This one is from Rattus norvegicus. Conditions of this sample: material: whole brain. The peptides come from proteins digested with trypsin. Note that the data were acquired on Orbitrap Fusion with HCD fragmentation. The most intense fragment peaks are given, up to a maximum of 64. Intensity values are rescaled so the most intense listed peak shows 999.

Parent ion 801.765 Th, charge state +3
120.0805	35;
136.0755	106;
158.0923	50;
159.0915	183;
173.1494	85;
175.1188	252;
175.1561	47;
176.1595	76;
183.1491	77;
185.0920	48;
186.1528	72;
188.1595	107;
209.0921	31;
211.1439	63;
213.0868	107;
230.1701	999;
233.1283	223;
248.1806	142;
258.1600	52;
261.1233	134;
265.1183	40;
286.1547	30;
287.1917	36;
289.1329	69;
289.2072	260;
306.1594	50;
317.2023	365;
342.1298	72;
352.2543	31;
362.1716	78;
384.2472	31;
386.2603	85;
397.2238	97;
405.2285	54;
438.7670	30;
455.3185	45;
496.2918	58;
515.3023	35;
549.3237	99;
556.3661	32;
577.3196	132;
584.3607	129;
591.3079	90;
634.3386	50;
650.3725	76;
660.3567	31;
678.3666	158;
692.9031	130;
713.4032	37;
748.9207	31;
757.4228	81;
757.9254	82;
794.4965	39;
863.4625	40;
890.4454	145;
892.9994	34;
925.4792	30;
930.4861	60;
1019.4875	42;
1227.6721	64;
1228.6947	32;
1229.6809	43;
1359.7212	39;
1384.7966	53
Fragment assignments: 136.0755 -> imm(Y); 158.0923 -> y1-NH3; 159.0915 -> imm(W); 175.1188 -> y1; 183.1491 -> PI-CO internal; 185.0920 -> PD-CO internal; 211.1439 -> PI internal; 213.0868 -> PD internal; 230.1701 -> whole tag; 233.1283 -> PY-CO internal; 258.1600 -> WV-CO internal; 261.1233 -> PY internal; 265.1183 -> YT internal; 286.1547 -> WV internal; 289.1329 -> y2-NH3; 289.2072 -> a1; 306.1594 -> y2; 317.2023 -> b1; 342.1298 -> PDE internal; 362.1716 -> PYT internal; 386.2603 -> a2; 397.2238 -> PIW internal; 405.2285 -> y3; 455.3185 -> PK(tmt) internal; 496.2918 -> PIWV internal; 549.3237 -> a3; 577.3196 -> b3; 584.3607 -> EPK(tmt) internal; 591.3079 -> y4; 650.3725 -> a4; 660.3567 -> b4-H2O; 678.3666 -> b4; 692.9031 -> y9++; 713.4032 -> EPK(tmt)E internal; 757.4228 -> y10++; 757.9254 -> y10++ isotope; 794.4965 -> PK(tmt)EPI internal; 863.4625 -> y12++; 890.4454 -> b6; 925.4792 -> PDEPK(tmt)E internal; 930.4861 -> y7; 1019.4875 -> b7; 1384.7966 -> y9
Peptide matches:
* (tmt)-SPYTPDEPK(tmt)EPIWVMR, high
Modified residues: a TMT 6/10/11-plex tag on the N-terminus and a TMT 6/10/11-plex tag on K9
Formula: C105[13C]8H173N23[15N]2O30S
Calculated mass: 2402.2710 Da
Bond coverage: 10 of 15
Protein match: Amyloid-beta A4 precursor protein-binding family A member 1 (Apba1, O35430)
Location: 369-384
Species: Rattus norvegicus
Observed mass: 2402.273 Da